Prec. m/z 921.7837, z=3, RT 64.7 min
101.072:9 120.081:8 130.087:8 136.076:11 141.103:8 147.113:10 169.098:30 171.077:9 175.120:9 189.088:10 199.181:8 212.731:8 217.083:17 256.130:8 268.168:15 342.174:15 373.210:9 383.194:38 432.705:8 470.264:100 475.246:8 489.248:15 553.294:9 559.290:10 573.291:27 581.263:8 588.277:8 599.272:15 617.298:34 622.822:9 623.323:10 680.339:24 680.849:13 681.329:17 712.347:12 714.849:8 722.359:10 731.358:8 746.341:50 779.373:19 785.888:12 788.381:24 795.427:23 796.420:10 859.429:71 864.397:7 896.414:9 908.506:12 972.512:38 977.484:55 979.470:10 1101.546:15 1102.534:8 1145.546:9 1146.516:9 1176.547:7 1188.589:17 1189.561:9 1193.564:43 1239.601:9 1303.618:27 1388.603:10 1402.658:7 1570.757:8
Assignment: TDPGTATNHQGLPAVDSEILEM[Oxidation]PPEK [99%]
Modifications: oxidation on M22
Molecular formula: C117H187N31O44S
Intensity explained: 65%
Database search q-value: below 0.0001
Protein match: UBX domain-containing protein 7 (UBXN7, O94888)
Location: 373-398
Measured neutral mass: 2762.329 Da
Stretches of unproven order: T1-D2, P3-L12, P13-A14, P24-E25
Assigned peaks:
mz,ion
147.113,y1
373.210,y3
470.264,y4
617.298,y5
746.341,y6
859.429,y7
972.512,y8
1101.546,y9
1188.589,y10
1303.618,y11
1570.757,y14
785.888,y14²⁺
217.083,b2
1193.564,b12
681.329,b14²⁺
788.381,b16²⁺
896.414,b18²⁺
130.087,y1-NH3
795.427,y7-CH4SO
1102.534,y20-NH3²⁺
1176.547,b12-NH3
588.277,b12-H2O²⁺
722.359,b15-NH3²⁺
779.373,b16-H2O²⁺
189.088,a2
141.103,int(PA-CO)
169.098,int(PA)
256.130,int(PGT)
268.168,int(GLP)
383.194,int(PAVD)
599.272,int(PAVDSE)
101.072,immonium Q

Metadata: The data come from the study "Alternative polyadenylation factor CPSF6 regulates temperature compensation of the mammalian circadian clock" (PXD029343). Organism of origin: Homo sapiens. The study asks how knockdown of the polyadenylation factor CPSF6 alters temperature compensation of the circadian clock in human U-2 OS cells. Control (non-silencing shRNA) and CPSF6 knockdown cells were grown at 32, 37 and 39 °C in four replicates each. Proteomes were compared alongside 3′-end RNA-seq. Recorded for this sample: strain: U-2 OS; material: cells. Peptides were generated by digestion with trypsin. MS/MS on Q Exactive HF, fragmentation by HCD.